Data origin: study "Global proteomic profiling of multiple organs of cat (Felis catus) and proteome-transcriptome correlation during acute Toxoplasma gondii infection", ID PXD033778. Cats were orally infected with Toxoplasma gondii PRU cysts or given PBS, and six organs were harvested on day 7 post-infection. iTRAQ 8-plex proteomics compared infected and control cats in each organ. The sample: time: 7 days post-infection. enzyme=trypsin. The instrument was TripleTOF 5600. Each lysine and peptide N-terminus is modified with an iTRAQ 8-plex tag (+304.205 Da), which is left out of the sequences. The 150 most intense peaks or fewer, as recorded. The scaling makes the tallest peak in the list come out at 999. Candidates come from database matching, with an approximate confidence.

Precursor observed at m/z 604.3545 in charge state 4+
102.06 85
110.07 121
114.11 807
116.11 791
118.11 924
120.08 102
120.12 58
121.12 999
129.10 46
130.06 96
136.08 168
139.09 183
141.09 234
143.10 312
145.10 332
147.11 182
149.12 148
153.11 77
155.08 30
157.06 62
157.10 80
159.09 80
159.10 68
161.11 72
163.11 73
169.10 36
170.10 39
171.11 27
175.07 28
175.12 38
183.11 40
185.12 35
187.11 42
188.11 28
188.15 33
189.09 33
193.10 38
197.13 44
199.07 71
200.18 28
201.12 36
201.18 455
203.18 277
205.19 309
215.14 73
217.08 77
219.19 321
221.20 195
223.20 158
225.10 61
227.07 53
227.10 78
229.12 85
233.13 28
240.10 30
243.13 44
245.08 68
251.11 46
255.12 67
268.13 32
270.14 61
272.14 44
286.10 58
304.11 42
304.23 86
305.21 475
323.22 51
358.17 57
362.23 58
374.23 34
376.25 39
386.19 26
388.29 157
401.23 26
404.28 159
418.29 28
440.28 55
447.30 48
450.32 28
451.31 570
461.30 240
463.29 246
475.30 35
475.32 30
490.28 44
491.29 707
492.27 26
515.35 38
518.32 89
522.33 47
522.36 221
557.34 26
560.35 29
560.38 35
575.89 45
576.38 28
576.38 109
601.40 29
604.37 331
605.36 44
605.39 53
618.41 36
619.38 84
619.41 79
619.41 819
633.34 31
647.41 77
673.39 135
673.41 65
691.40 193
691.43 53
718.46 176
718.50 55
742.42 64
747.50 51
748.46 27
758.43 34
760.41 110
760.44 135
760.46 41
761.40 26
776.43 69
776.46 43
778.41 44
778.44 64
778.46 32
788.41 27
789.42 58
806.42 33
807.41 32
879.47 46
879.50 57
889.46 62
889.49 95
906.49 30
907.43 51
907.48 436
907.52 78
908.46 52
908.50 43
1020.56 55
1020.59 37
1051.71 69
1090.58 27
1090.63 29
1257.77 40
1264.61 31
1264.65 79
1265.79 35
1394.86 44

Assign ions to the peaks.
451.31 y1 | 522.36 y2 | 619.41 y3 | 1051.71 y4 | 575.89 y5++ | 1265.79 y6 | 1394.86 y7 | 491.29 b1 | 691.40 b3 | 778.44 b4 | 907.48 b5 | 1020.56 b6 | 1264.65 b8 | 601.40 y3-H2O | 673.39 b3-H2O | 760.44 b4-H2O | 889.46 b5-H2O | 889.49 b10-H2O++ | 463.29 a1 | 576.38 a2 | 286.10 internal SSE-H2O | 304.11 internal SSE | 102.06 Imm-E | 159.09 Imm-W | 305.21 whole tag | 114.11 reporter ion | 116.11 reporter ion | 118.11 reporter ion | 120.12 reporter ion | 121.12 reporter ion

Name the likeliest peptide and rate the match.
  WLSSEIEDVKPAK: almost certain